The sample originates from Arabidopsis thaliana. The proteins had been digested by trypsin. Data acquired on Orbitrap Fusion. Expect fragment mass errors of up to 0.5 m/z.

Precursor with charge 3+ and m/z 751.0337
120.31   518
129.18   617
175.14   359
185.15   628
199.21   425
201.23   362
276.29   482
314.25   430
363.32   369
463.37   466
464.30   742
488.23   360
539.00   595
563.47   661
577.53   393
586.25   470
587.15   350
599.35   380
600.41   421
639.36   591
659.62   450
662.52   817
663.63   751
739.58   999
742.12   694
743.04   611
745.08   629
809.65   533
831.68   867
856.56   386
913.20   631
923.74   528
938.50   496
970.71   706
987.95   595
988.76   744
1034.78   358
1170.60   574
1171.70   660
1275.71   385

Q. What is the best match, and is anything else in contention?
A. RIEAEEQSLDAAEM(+15.99)VVTSTR (prob. 0.99)

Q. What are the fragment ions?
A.
m/z 662.52: y6
m/z 988.76: b18^2+
m/z 464.30: y4
m/z 563.47: y5
m/z 1171.70: b10
m/z 129.18: a1
m/z 809.65: y7
m/z 938.50: y8
m/z 276.29: y2
m/z 586.25: b10^2+
m/z 856.56: b7
m/z 599.35: b5
m/z 363.32: y3
m/z 175.14: y1

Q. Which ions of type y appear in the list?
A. y1, y2, y3, y4, y5, y6, y7 and y8.

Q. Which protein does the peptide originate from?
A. Sucrose-phosphate synthase 4 (SPS4, F4JLK2), residues 390 to 409 (shared; other genes: 4).

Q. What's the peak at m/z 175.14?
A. Peak at m/z 175.14, assigned y1: the last residue (R), charge 1+.